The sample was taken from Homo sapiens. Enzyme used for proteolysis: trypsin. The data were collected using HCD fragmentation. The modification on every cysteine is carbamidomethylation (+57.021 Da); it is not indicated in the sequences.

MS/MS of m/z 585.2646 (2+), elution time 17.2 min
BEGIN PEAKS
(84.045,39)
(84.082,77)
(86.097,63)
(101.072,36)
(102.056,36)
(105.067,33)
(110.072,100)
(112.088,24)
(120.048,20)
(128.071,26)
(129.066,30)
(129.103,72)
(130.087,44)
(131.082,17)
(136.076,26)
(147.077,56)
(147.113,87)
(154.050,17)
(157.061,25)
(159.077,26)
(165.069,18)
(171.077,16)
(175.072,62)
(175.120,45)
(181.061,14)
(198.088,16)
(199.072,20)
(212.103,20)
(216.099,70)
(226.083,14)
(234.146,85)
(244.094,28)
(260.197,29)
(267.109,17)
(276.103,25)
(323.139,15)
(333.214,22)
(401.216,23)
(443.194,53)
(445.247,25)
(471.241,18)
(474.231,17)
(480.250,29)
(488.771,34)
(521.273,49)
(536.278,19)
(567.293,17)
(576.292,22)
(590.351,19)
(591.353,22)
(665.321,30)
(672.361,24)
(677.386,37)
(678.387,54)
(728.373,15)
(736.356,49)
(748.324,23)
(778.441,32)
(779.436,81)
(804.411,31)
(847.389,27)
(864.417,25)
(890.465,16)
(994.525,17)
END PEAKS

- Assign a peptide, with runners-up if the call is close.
  ASM[+15.9949]QAEM[+15.9949]ELK
Est. probability: 0.99
Other candidates: none

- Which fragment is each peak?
  84.045 E-H2O immonium | 84.082 K-NH3 immonium | 86.097 L/I immonium | 101.072 Q immonium | 102.056 E immonium | 129.103 y1-H2O | 130.087 y1-NH3 | 131.082 a2 | 147.113 y1 | 159.077 b2 | 260.197 y2 | 536.278 y4 | 665.321 y5 | 672.361 y6-CH4SO | 736.356 y6 | 847.389 y7-NH3 | 864.417 y7